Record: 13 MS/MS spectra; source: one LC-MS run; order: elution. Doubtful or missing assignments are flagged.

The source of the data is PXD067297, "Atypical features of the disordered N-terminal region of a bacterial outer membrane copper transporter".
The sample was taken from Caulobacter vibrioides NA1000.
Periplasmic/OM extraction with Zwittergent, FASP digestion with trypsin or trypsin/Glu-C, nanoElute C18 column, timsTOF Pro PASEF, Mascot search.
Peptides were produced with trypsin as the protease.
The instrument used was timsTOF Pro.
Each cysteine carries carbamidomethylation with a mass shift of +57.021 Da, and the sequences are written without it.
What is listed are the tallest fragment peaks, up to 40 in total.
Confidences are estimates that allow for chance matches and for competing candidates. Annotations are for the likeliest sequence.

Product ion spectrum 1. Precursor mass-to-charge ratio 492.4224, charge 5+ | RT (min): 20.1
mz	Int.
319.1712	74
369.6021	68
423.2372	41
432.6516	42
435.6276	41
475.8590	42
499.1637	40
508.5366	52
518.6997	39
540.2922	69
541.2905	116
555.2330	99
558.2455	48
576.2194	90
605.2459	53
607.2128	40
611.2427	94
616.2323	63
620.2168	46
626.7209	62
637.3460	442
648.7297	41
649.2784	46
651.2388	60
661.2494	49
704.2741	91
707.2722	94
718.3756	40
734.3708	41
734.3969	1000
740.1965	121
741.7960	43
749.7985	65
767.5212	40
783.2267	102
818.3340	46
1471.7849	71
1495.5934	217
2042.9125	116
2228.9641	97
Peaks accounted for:
540.29  y4
637.35  y5
319.17  y5 2+
734.40  y6
2042.91  y17
2228.96  y19
423.24  y7-NH3 2+
Best match: ASAADTHDHAHDDDHKPPFFAR (prob. 0.60)

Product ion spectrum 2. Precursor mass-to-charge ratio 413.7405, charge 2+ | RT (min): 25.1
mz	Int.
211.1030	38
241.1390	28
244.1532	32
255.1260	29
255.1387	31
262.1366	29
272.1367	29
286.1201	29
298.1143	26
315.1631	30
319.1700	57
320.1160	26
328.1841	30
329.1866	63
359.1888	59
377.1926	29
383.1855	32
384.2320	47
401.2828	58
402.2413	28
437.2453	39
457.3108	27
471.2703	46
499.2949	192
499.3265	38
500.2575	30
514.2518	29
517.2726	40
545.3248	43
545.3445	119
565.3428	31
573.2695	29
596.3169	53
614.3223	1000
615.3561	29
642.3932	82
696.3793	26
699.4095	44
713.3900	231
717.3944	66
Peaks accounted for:
499.29  y5
614.32  y6
713.39  y7
328.18  b3
596.32  y6-H2O
696.38  y7-NH3
Best match: LVDLGGRP (prob. 0.85)

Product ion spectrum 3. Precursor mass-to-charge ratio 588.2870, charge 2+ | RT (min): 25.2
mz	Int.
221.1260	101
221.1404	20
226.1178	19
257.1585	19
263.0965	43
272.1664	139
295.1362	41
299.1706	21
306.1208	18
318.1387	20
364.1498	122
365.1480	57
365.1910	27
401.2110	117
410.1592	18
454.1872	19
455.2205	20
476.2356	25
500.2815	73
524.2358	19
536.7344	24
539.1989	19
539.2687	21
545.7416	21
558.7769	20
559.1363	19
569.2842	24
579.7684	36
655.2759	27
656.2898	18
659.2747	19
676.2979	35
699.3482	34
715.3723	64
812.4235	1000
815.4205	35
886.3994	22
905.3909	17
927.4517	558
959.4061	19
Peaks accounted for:
401.21  y3
500.28  y4
715.37  y6
812.42  y7
927.45  y8
364.15  b3
676.30  b6
455.22  y8-H2O 2+
886.40  b8-H2O
221.13  a2
579.77  precursor-NH3 2+
226.12  PQ internal
Best match: TFDPQSVEPR (prob. 0.99)

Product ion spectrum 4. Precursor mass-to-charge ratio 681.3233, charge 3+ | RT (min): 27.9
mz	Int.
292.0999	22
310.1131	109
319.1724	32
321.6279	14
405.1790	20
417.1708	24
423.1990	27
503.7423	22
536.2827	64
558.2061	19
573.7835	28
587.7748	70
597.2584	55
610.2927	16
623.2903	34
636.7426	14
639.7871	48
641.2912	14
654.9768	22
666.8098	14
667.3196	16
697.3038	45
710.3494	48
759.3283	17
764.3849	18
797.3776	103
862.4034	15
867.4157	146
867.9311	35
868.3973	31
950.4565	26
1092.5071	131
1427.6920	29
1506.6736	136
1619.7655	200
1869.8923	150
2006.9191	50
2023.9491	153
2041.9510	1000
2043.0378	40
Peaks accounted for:
319.17  y3
597.26  y5
710.35  y6
797.38  y7
1092.51  y10
639.79  y12 2+
697.30  y13 2+
1506.67  y14
1619.77  y15
1869.89  y17
310.11  b3
423.20  b4
536.28  b5
764.38  b7
950.46  b9
587.77  b11 2+
623.29  b12 2+
666.81  b13 2+
862.40  b16 2+
417.17  y4-NH3
292.10  b3-H2O
1427.69  b14-H2O
2041.95  precursor
Best match: GDHLILDADSHASIYDGSR (prob. 0.99)

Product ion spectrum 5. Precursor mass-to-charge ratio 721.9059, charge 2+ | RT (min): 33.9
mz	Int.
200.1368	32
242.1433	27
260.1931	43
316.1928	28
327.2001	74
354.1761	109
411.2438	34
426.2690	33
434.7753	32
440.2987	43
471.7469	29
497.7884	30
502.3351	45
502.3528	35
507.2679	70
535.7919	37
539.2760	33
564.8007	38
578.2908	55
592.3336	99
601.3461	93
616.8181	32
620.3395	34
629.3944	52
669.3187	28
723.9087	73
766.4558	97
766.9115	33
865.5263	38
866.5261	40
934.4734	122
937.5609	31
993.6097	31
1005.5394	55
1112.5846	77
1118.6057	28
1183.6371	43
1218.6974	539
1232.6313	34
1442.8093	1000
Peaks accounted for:
260.19  y2
629.39  y6
766.46  y7
865.53  y8
1218.70  y12
578.29  b6
471.75  b9 2+
1112.58  b11
1183.64  b12
601.35  y12-NH3 2+
1442.81  precursor
354.18  PQGA internal
866.53  y8 iso1
Best match: [-17.0265]-QLPQGAVHQGLALK (prob. 0.99)

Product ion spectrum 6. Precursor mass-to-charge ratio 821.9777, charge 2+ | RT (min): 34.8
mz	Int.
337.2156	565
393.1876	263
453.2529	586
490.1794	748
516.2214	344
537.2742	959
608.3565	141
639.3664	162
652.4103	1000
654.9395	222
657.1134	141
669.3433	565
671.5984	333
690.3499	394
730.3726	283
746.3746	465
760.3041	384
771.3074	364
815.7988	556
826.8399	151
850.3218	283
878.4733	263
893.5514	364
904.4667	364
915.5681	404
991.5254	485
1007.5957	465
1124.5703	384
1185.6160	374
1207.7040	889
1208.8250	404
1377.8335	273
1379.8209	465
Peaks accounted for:
652.41  y6
893.55  y9
1007.60  y10
1207.70  y12
537.27  b6
991.53  b11
Best match: AGHAVTVNGAIPGPLIR (prob. 0.90)

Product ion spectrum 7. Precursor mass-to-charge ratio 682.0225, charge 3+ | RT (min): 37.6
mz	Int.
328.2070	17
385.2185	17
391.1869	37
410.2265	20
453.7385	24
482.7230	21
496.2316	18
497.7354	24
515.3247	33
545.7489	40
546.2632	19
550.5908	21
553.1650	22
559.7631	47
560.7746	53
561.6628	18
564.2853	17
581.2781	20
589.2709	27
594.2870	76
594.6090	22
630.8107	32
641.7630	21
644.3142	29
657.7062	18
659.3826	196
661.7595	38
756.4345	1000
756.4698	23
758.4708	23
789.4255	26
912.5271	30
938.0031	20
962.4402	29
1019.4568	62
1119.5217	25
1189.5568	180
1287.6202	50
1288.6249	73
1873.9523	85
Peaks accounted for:
515.32  y4
659.38  y6
756.43  y7
912.53  y9
1873.95  y18
1189.56  b12
1288.62  b13
385.22  y3-NH3
Best match: VAPGTHTASFYGVPGSLNIR (prob. 0.90)

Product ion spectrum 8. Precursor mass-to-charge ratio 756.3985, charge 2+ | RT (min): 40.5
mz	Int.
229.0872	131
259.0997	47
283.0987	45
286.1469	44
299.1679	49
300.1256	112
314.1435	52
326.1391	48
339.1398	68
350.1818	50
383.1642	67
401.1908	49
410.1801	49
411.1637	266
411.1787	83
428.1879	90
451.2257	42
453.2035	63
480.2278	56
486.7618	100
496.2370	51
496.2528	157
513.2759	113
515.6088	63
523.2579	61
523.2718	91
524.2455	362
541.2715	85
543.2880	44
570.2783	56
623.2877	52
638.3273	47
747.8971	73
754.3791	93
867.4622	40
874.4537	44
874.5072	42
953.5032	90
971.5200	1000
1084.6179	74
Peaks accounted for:
874.45  y8
971.52  y9
1084.62  y10
300.13  b4
428.19  b6
541.27  b7
638.33  b8
953.50  y9-H2O
283.10  b4-NH3
339.14  b5-H2O
410.18  b6-H2O
411.16  b6-NH3
523.26  b7-H2O
524.25  b7-NH3
513.28  a7
747.90  precursor-NH3 2+
299.17  GGAL internal
Best match: GANGGALPPDMSLLAK (prob. 0.90)

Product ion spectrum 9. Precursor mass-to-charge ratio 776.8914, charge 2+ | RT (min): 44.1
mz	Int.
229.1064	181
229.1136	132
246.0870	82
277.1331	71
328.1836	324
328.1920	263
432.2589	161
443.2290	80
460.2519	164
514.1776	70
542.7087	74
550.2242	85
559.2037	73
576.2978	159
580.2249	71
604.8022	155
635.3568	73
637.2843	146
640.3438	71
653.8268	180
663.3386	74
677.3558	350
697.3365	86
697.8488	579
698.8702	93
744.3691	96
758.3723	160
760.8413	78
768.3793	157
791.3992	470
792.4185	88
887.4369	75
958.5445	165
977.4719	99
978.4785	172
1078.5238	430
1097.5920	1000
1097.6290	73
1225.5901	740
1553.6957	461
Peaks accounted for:
677.36  y7
791.40  y8
977.47  y9
1078.52  y10
1225.59  y11
328.18  b3
576.30  b5
653.83  y12-H2O 2+
744.37  b6-H2O
768.38  precursor-NH3 2+
Best match: DLVFTWNGTTSGVR (prob. 0.90)

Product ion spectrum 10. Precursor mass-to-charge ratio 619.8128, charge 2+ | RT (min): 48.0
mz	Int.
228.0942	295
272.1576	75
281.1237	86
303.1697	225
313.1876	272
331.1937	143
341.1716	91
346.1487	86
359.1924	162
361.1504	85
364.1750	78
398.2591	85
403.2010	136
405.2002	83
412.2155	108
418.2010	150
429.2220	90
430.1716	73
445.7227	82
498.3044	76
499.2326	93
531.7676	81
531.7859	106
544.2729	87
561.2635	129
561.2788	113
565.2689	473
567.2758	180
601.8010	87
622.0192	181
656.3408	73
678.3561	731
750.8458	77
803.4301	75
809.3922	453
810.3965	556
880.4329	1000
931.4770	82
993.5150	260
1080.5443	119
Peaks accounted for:
418.20  y4
565.27  y5
678.36  y6
809.39  y7
405.20  y7 2+
880.43  y8
993.52  y9
1080.54  y10
359.19  b4
561.26  b6
531.77  y10-H2O 2+
228.09  b3-H2O
412.22  b5-H2O
656.34  b7-H2O
331.19  a4
272.16  SLA internal
403.20  SLAM internal
Best match: GTSLAMLFDAGR (prob. 0.99)

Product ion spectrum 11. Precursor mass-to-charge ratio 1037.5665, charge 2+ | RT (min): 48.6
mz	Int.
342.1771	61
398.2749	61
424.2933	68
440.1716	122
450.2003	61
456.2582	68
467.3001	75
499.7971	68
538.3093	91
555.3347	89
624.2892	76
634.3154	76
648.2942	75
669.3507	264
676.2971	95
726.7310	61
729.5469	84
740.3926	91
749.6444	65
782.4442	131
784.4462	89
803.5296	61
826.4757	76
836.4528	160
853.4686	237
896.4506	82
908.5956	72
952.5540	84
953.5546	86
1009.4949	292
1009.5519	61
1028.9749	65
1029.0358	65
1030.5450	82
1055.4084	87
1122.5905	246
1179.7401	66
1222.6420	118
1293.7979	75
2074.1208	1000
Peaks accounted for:
1009.49  y9
1122.59  y10
669.35  b6
782.44  b7
853.47  b8
952.55  b9
836.45  b8-NH3
1029.04  precursor-NH3 2+
2074.12  precursor
342.18  NQV internal
450.20  TNYA internal
953.55  b9 iso1
Best match: VLNQVDLAVINTNYALDAK (prob. 0.90)

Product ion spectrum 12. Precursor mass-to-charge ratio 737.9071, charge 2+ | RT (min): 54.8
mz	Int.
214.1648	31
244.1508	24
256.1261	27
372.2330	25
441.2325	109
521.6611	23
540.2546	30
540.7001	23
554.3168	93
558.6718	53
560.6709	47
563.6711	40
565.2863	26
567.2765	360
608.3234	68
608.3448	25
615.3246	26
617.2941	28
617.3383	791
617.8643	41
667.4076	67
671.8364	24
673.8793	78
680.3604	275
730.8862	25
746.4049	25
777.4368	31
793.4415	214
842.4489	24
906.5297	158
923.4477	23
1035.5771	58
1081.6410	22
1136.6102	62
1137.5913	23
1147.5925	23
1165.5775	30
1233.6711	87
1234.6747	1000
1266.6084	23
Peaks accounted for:
567.28  y5
680.36  y6
793.44  y7
906.53  y8
1035.58  y9
1136.61  y10
1233.67  y11
617.34  y11 2+
673.88  y12 2+
441.23  LPTE internal
554.32  PTELI internal
Best match: GALPTELIIGTFDK (prob. 0.99)

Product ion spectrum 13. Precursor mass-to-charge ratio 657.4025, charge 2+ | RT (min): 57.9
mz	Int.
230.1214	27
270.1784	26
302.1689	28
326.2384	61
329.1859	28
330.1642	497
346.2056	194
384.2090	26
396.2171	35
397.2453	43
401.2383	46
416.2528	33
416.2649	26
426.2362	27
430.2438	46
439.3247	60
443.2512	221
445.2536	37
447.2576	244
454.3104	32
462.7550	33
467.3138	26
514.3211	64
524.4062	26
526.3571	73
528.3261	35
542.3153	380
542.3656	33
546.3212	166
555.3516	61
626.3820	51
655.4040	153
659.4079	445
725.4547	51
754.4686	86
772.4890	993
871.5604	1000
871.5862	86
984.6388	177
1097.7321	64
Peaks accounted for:
346.21  y4
447.26  y5
546.32  y6
659.41  y7
772.49  y8
871.56  y9
984.64  y10
1097.73  y11
330.16  b3
443.25  b4
542.32  b5
655.40  b6
329.19  y4-NH3
754.47  y8-H2O
302.17  a3
514.32  a5
439.32  LIVL internal
Best match: TDLIVLLVTGAAK (prob. 0.99)